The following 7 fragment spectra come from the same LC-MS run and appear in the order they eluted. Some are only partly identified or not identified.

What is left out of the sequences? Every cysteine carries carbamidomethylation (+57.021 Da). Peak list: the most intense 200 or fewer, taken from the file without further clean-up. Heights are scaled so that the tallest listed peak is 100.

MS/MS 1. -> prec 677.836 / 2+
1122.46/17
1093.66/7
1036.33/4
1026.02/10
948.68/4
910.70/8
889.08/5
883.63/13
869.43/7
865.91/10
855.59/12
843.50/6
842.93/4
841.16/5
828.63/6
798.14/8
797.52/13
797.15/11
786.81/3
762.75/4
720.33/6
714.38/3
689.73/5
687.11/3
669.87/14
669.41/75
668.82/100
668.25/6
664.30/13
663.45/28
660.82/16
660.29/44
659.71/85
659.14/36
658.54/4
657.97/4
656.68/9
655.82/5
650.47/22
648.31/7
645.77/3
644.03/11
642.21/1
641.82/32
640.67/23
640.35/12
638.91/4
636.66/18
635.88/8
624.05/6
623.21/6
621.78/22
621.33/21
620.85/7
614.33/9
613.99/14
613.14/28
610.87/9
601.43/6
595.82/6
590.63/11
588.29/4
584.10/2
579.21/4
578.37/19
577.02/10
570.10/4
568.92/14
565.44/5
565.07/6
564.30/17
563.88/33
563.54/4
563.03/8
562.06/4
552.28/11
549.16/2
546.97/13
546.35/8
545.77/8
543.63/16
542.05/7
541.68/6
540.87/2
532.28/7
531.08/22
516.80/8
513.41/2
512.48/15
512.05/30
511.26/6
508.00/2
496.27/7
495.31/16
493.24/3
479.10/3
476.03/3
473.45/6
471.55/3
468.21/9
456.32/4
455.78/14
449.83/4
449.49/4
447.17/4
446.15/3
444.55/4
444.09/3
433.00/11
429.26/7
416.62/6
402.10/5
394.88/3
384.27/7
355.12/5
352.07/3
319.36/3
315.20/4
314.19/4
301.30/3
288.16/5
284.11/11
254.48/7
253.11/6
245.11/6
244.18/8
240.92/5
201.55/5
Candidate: EAEDLERPNGPK
Est. probability: 99%
Annotated peaks:
- 244.18: y2
- 301.30: y3
- 495.31: y5-NH3
- 496.27: y5-NH3 isotope
- 512.48: y5
- 797.52: y7
- 843.50: b7
- 910.70: y8
- 1093.66: b10-H2O

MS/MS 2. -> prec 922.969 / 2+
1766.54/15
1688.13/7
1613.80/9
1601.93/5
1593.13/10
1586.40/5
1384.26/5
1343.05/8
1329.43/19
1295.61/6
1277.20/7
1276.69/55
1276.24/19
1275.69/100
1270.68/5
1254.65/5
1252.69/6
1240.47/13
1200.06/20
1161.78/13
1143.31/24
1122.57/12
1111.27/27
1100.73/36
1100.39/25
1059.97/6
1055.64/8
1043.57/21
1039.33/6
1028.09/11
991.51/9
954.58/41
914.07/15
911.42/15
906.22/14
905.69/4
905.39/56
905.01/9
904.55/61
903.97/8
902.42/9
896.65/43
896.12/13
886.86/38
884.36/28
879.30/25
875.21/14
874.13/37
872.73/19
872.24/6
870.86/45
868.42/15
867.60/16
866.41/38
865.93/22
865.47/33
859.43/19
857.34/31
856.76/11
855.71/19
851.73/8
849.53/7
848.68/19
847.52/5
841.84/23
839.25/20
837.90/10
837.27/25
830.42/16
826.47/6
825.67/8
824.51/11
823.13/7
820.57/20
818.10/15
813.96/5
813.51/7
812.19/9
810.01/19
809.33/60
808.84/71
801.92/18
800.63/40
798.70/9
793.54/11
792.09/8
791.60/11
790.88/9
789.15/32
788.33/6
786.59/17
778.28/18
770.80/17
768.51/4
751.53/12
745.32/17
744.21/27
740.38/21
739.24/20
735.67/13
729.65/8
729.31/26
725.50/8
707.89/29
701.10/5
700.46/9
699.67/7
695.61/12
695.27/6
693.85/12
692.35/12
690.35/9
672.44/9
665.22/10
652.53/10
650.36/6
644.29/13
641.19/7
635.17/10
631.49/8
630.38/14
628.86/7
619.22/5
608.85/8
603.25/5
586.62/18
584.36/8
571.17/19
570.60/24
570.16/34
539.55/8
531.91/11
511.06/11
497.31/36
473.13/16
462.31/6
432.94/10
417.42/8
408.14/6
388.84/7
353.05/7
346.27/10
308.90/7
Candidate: SGETSLAVGKTEDPTQPK
Est. probability: 95%
Annotated peaks:
- 462.31: b5
- 570.16: y5
- 786.59: y15(2+)
- 914.07: parent-H2O(2+)
- 1043.57: y9
- 1100.73: y10
- 1252.69: y12-H2O
- 1270.68: y12
- 1275.69: b13
- 1601.93: b16

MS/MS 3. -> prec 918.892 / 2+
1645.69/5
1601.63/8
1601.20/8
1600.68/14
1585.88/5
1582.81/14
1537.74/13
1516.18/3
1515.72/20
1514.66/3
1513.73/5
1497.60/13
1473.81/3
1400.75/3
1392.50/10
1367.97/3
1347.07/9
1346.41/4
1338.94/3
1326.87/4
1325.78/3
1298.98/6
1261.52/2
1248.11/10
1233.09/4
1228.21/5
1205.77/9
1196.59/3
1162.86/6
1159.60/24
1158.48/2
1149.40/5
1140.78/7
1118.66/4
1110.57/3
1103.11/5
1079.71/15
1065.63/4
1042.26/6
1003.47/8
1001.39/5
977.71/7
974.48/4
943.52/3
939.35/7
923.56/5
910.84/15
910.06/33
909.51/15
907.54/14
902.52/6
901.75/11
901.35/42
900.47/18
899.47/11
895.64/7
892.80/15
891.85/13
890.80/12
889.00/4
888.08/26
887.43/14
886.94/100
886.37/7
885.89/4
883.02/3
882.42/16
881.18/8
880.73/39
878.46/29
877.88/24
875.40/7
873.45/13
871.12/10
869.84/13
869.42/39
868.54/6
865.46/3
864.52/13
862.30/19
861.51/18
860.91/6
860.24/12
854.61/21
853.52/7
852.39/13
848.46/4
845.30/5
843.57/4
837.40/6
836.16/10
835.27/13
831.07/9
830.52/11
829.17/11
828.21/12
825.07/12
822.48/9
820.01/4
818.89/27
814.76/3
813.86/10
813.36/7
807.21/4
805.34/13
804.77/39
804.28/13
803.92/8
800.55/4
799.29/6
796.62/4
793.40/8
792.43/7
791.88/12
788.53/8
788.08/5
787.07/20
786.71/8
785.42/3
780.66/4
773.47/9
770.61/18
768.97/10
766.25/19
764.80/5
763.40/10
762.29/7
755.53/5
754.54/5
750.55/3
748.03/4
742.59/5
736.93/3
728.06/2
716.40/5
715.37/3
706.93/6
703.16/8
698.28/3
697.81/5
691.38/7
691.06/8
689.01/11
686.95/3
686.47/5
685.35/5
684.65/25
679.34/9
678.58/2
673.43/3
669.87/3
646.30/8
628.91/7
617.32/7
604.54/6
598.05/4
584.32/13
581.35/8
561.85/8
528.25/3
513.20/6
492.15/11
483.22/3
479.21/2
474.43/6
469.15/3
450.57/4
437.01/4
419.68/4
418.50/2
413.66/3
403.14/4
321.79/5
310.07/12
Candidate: VHSGMGETDMLQNDM[Oxidation]R
Est. probability: 55%
Could also be: VHSGM[Oxidation]GETDMLQNDMR, probability 25%; VHSGMGETDM[Oxidation]LQNDMR, probability 10%
Annotated peaks for the first candidate:
- 679.34: y5
- 698.28: b7
- 792.43: y6
- 799.29: b8
- 869.42: y15(2+)
- 910.06: parent-H2O(2+)
- 1158.48: b11
- 1497.60: b14-H2O
- 1513.73: y13
- 1514.66: y13 isotope
- 1515.72: b14
- 1600.68: y14
- 1645.69: b15-NH3

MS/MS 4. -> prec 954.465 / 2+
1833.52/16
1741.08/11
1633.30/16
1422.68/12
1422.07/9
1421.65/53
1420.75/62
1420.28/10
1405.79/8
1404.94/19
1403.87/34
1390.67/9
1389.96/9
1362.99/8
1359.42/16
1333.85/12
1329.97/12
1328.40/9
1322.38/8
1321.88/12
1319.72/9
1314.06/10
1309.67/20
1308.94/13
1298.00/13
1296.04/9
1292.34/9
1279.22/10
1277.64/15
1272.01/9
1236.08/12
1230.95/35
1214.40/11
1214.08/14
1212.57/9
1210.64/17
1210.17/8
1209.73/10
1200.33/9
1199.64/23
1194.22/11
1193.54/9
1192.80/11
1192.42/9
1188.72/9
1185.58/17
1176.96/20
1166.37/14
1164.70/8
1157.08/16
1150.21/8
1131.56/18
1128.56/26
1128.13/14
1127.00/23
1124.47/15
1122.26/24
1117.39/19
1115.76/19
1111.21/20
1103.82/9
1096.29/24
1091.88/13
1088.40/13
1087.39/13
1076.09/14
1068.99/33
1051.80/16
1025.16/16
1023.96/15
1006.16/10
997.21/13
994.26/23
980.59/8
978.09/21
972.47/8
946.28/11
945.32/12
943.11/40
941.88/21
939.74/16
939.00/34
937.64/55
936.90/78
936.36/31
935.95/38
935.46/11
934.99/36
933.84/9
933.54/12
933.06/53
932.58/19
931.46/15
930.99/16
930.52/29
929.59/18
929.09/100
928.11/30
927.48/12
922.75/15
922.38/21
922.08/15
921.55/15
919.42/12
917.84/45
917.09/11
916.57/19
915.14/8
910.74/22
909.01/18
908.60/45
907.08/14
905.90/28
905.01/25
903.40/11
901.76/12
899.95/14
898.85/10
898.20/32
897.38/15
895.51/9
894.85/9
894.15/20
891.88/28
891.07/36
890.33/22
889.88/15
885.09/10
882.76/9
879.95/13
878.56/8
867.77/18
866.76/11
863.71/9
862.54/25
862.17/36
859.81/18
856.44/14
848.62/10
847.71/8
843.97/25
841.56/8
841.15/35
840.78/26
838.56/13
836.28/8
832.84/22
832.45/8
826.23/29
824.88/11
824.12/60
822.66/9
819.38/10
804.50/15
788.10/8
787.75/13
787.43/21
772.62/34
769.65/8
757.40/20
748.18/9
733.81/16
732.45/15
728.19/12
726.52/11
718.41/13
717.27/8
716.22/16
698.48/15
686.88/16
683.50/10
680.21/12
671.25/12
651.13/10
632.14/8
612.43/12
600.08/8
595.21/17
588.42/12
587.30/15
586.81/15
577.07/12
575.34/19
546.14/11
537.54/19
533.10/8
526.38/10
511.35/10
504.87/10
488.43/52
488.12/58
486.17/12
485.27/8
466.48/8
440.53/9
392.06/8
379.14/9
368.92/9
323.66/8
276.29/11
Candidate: VNLGSEVYMQAEVPDTR
Est. probability: 90%
Annotated peaks:
- 276.29: y2
- 488.12: y4
- 587.30: y5
- 600.08: b6
- 671.25: a7
- 716.22: y6
- 717.27: y6 isotope
- 787.43: y7
- 847.71: y15(2+)
- 862.17: b8
- 1192.42: b11 or y10-NH3
- 1420.75: b13
- 1421.65: b13 isotope

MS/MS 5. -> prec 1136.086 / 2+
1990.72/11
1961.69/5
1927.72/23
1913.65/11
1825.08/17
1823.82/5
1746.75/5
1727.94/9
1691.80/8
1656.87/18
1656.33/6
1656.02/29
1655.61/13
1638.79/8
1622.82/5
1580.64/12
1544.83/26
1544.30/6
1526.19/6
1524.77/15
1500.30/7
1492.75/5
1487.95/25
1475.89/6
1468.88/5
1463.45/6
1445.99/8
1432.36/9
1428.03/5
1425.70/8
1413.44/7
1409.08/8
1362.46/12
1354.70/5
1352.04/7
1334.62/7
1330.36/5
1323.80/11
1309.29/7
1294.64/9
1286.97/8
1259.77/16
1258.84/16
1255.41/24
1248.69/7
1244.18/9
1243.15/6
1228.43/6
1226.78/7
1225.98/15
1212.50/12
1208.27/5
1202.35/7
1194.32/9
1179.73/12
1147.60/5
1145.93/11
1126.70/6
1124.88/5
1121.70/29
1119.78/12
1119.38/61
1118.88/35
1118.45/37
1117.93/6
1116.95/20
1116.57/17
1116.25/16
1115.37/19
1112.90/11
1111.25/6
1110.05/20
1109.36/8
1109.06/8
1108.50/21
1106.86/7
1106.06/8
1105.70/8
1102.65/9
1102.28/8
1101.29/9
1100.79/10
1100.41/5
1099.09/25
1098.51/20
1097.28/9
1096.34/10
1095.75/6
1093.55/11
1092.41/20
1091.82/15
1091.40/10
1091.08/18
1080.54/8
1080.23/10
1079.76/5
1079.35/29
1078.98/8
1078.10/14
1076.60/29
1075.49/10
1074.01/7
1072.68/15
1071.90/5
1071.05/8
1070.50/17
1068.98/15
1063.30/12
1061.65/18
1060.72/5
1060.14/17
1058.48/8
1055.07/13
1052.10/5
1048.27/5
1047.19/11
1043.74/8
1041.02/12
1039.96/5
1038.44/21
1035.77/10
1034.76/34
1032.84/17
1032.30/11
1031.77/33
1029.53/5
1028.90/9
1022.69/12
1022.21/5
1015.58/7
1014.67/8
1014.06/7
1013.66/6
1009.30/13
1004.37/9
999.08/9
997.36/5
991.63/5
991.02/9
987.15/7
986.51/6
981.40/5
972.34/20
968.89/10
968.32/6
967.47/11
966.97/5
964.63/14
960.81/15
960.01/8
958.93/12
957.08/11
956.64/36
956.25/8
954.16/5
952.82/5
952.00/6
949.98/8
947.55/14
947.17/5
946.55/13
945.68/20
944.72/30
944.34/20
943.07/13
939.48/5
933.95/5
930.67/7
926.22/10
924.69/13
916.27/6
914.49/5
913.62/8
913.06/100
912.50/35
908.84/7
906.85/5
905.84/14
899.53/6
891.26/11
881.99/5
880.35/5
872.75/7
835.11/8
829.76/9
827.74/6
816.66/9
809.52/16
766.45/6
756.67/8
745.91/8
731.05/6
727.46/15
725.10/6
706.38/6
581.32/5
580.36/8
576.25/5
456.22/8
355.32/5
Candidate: SVSSSPAPNWLNSPGSSSGLIVK
Est. probability: 90%
Annotated peaks:
- 809.52: b9-H2O
- 912.50: y18(2+)
- 944.72: y10
- 945.68: y10 isotope
- 1014.67: y11-NH3
- 1031.77: y11
- 1126.70: b11
- 1258.84: y13
- 1656.02: y16

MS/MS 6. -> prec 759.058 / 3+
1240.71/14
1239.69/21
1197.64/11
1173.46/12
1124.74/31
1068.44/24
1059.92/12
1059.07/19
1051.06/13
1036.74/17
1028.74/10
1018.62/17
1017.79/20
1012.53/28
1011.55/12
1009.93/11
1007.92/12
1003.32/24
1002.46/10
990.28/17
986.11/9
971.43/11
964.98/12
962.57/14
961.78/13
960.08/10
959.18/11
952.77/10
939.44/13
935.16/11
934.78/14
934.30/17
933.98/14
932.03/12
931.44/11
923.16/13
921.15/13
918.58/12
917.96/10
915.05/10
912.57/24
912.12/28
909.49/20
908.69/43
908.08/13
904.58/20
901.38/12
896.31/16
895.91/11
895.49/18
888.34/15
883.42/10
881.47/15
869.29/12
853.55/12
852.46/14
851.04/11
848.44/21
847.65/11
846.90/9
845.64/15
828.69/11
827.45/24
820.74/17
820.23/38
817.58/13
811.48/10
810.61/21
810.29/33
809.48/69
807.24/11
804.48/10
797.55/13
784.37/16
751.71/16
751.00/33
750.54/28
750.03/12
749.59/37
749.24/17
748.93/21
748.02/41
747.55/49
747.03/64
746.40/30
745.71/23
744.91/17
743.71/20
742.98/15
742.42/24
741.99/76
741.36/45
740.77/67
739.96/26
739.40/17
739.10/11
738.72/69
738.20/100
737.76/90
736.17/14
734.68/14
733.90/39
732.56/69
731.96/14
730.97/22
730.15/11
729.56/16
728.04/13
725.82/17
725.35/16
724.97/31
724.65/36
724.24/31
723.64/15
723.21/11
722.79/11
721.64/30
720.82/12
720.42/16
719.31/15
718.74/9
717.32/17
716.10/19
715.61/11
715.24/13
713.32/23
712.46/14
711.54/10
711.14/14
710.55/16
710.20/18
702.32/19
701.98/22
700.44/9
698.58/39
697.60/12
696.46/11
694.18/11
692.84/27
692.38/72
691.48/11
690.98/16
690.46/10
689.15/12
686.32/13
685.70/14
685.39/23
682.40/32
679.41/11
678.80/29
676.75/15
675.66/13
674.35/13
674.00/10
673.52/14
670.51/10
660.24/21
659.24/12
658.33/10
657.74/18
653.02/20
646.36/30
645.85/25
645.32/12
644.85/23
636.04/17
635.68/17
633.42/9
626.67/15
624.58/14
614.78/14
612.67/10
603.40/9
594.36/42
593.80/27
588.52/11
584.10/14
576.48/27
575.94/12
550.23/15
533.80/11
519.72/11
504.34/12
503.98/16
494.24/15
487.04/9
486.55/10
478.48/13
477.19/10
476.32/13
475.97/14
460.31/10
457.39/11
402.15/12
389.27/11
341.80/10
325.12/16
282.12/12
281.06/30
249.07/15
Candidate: SGNRAPVDDVIDKVVSM[Oxidation]GFPR
Est. probability: 90%
Annotated peaks:
- 476.32: y4
- 682.40: b7 or y12(2+)
- 710.55: y6
- 733.90: b14(2+)
- 797.55: b8 or y14(2+)
- 809.48: y7
- 810.29: y7 isotope
- 908.69: y8
- 912.57: b9
- 1011.55: b10
- 1036.74: y9
- 1124.74: b11
- 1239.69: b12
- 1240.71: b12 isotope

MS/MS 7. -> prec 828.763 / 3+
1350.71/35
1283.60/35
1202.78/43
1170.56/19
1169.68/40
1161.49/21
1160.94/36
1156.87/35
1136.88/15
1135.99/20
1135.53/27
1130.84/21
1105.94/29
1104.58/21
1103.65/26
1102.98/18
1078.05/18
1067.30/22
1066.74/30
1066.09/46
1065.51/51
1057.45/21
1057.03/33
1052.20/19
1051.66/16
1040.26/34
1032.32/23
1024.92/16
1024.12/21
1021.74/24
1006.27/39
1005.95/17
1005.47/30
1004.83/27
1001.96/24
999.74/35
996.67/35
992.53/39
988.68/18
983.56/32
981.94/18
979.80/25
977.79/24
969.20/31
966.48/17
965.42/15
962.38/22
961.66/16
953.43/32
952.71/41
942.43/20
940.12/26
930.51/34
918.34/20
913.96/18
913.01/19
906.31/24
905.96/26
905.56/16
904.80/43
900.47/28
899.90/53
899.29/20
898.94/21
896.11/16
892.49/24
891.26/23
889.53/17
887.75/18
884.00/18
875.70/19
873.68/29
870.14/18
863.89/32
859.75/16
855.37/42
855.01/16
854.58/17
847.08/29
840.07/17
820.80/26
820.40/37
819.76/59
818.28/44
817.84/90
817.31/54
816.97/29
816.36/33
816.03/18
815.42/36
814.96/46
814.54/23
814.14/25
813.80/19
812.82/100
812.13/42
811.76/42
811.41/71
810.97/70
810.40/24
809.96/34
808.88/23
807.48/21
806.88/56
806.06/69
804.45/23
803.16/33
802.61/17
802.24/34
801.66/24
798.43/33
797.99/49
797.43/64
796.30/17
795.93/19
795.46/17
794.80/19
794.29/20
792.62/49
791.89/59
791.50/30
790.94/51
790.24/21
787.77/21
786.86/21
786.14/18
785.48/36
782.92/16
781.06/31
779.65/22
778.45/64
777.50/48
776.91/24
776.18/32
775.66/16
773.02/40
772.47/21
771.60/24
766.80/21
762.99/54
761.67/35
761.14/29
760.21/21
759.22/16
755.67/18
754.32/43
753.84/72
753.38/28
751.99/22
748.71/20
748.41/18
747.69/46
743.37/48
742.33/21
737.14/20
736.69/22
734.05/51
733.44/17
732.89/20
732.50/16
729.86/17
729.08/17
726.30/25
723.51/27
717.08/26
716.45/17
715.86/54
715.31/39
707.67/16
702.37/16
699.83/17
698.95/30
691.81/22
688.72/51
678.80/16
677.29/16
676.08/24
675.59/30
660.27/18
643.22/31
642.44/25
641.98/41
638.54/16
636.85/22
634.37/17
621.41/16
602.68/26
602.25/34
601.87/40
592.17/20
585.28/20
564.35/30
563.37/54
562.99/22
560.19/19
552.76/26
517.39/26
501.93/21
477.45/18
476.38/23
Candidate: ILQFWASKEVFDQDTISSLEK
Est. probability: 99%
Annotated peaks:
- 476.38: y4
- 563.37: y5
- 601.87: b10(2+)
- 641.98: y11(2+)
- 675.59: b11(2+)
- 777.50: y7
- 854.58: b14(2+) or y15-H2O(2+)
- 892.49: y8
- 899.29: y16(2+)
- 961.66: b16(2+)
- 1065.51: y18(2+)
- 1103.65: b9
- 1104.58: b9 isotope
- 1135.53: y10
- 1169.68: b20(2+)
- 1202.78: b10

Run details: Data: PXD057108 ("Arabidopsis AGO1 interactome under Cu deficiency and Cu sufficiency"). This sample is of Arabidopsis thaliana origin. Experimental condition: strain: Col-0; material: seedlings; time: 12 days growth; extract: Strep-Tactin affinity purification of TST-AGO1 complexes. Proteolysis was carried out with trypsin. Instrument: Orbitrap Fusion; fragmentation: CID. Fragment m/z values are accurate only to about 0.5.